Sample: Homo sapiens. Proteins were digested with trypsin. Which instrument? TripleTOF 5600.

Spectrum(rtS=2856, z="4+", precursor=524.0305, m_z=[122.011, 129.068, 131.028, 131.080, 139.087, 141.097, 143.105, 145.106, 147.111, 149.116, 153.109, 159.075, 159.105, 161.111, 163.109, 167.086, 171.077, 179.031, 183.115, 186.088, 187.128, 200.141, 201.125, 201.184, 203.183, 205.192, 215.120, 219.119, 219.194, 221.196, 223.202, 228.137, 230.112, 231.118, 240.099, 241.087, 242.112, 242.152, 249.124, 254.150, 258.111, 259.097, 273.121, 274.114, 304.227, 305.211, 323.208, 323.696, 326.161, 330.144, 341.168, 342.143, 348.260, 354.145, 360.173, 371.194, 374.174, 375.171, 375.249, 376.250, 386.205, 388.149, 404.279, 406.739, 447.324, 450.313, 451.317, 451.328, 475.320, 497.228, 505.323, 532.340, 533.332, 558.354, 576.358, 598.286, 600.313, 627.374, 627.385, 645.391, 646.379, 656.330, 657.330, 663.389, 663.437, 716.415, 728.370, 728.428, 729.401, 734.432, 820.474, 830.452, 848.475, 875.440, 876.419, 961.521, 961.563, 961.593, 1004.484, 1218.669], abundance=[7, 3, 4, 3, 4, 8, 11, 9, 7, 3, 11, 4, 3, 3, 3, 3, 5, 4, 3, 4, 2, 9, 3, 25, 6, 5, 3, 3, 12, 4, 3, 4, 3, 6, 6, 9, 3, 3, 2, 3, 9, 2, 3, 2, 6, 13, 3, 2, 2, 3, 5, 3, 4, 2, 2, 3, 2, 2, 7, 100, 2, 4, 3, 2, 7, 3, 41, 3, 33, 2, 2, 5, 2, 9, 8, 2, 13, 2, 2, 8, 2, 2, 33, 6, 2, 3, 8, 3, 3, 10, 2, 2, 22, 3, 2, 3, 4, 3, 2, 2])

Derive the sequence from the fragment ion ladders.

Precursor: m/z 524.0305; charge: 4+; neutral mass: 2092.093 Da.

y series (read from the C-terminus; start 19.018, water plus a proton):
y1 451.317: +432.299 = K(+304.21)
y2 600.313: +148.996 = C(+45.99)
y3 657.330: +57.017 = G
y4 728.370: +71.040 = A
y5 875.440: +147.070 = F
y6 1004.484: +129.044 = E
End of the y ladder to MH+: 1088.62 = an unassigned stretch

b ions in order from the N-terminus, measured from a proton (1.007):
b1 376.250: +375.243 = A with the terminal +304.21
b2 475.320: +99.070 = V
b3 576.358: +101.038 = T
b4 663.389: +87.031 = S
b5 734.432: +71.043 = A
b6 848.475: +114.043 = N
b7 961.563: +113.088 = L/I
b9 1218.669: +257.106 = possibly A + W, or E + Q

The complement of y 1004.484 lies 128.06 from b 961.563: Q

The match is (itraq8)-AVTSANIQEFAGC(mmts)K(itraq8) (calculated mass 2092.091 Da). The ladders do not distinguish L from I.

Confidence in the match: 99%
Assigned peaks:
mz,ion
376.25,b1
451.32,y1
475.32,b2
657.33,y3
848.48,b6
305.21,whole tag
600.31,y2
734.43,b5
558.35,b3-H2O
645.39,b4-H2O
728.37,y4
576.36,b3
447.32,a2
663.39,b4
159.08,int SA
186.09,int AN
348.26,a1
961.56,b7
716.42,b5-H2O
131.08,int SA-CO
242.15,int IQ
875.44,y5
273.12,int SAN
371.19,int IQE
1218.67,b9
386.21,int SANI
1004.48,y6
830.45,b6-H2O